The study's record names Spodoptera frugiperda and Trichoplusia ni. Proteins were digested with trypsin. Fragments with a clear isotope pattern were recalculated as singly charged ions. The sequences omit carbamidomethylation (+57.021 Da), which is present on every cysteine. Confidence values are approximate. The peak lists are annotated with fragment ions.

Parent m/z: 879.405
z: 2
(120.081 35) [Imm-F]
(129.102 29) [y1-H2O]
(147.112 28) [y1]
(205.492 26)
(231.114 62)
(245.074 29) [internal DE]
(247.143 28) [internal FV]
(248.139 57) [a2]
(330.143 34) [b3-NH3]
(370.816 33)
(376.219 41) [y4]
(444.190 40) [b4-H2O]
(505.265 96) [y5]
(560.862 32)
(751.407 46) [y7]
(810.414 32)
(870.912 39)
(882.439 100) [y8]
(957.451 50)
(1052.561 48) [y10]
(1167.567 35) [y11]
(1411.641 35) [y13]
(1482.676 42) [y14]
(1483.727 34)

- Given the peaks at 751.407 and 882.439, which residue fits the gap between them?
  Spacing 131.032 -> methionine (M), residue mass 131.040.

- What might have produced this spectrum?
  QFADEN[Deamidated]GLMFVEASAK
Estimated probability: 0.99

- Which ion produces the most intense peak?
  m/z 882.439: y8, the last 8 residues (MFVEASAK), charge 1+.

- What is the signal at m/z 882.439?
  The peak at m/z 882.439 is y8: the last 8 residues (MFVEASAK), charge 1+.

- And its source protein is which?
  Ras-related protein Rab-14 (LOC118273678, A0A2H1WYQ7, Spodoptera frugiperda), residues 141 to 156 (not unique: other genes encoding it, 1).